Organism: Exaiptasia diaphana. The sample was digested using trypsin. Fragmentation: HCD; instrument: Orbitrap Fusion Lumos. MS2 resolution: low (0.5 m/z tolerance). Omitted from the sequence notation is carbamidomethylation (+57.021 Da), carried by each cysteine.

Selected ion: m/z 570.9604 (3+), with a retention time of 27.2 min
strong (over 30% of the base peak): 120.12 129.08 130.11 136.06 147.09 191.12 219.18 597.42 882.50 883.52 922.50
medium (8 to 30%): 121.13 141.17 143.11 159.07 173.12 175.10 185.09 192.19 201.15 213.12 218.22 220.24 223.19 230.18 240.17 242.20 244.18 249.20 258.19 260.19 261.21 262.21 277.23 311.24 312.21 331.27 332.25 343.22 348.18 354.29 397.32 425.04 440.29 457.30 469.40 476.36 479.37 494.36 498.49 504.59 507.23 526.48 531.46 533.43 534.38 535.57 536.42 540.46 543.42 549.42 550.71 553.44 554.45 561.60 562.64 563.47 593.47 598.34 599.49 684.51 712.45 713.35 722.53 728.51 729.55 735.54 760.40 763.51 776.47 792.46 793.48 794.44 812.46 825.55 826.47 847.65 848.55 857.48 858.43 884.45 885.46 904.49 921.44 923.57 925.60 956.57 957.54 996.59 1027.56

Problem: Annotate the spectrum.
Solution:
- 147.09: y1 +K
- 260.19: y2 +L
- 397.32: y3 +H
- 526.48: y4 +E
- 597.42: y5 +A
- 760.40: y6 +Y
- 230.18: b2 +TK
- 343.22: b3 +I
- 763.51: b7
- 476.36: b9 2+ +TS
- 593.47: b11 2+ +YA
- 129.08: y1-H2O
- 136.06: imm. Y
- 598.34: y5 iso1

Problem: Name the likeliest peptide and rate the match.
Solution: TKIYAEGTSYAEHLK
ID confidence: 99%

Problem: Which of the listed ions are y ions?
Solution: y1, y2, y3, y4, y5 and y6.

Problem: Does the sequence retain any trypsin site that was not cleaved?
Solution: 1, on the C-terminal side of K2.

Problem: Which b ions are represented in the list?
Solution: b2, b3, b7, b9 and b11.